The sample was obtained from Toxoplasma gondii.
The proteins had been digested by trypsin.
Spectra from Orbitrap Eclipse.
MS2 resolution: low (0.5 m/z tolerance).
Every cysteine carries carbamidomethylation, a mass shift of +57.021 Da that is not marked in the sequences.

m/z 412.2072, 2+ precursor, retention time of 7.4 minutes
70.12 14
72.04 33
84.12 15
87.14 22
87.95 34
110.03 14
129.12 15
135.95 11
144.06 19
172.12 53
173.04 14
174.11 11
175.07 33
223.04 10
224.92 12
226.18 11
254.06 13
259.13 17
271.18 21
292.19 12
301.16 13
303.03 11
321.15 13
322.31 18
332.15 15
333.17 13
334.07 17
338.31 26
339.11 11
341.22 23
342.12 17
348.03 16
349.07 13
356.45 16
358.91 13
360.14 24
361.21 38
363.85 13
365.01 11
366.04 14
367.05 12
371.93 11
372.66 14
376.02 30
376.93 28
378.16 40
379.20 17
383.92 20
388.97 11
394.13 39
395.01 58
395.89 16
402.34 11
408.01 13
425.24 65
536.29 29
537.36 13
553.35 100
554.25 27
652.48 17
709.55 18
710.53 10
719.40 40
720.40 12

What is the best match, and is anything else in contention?
NGVQSYR
How sure: good, 95%
Other candidates: nothing close

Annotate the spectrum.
[(72.04, "imm(V)"), (87.14, "a_1"), (144.06, "a_2"), (172.12, "b_2"), (175.07, "y_1"), (254.06, "b_3-NH3"), (271.18, "b_3"), (321.15, "y_2-NH3"), (338.31, "y_2"), (425.24, "y_3"), (536.29, "y_4-NH3"), (537.36, "y_4-NH3+i"), (553.35, "y_4"), (554.25, "y_4+i"), (652.48, "y_5"), (709.55, "y_6"), (710.53, "y_6+i")]